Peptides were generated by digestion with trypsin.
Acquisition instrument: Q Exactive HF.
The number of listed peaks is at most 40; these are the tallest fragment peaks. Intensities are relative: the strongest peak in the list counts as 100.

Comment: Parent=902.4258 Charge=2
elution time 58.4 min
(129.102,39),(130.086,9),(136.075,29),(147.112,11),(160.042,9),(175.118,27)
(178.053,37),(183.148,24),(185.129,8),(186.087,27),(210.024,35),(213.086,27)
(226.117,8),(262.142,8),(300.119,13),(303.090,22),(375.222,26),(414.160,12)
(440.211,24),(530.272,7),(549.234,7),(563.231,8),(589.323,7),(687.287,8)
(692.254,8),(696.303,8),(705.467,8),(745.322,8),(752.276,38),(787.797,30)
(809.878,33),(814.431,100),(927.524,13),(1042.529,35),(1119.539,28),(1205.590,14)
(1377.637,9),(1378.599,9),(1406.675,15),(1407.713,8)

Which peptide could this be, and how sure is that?
ANPDSNYDLPQDVIDK (high, 99%)

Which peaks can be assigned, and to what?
{"y1": 147.11, "y2": 262.14, "y3": 375.22, "y5": 589.32, "y7": 814.43, "y8": 927.52, "y9": 1042.53, "y10": 1205.59, "y12": 1406.68, "y14 2+": 809.88, "b2": 186.09, "y1-H2O": 129.10, "y1-NH3": 130.09, "PD internal": 213.09, "PQ internal": 226.12, "PDS internal": 300.12, "NPDS internal": 414.16, "PQDV internal": 440.21, "PDSNYD internal": 692.25, "imm Y": 136.08}

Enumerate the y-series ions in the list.
y1, y2, y3, y5, y7, y8, y9, y10, y12 and y14.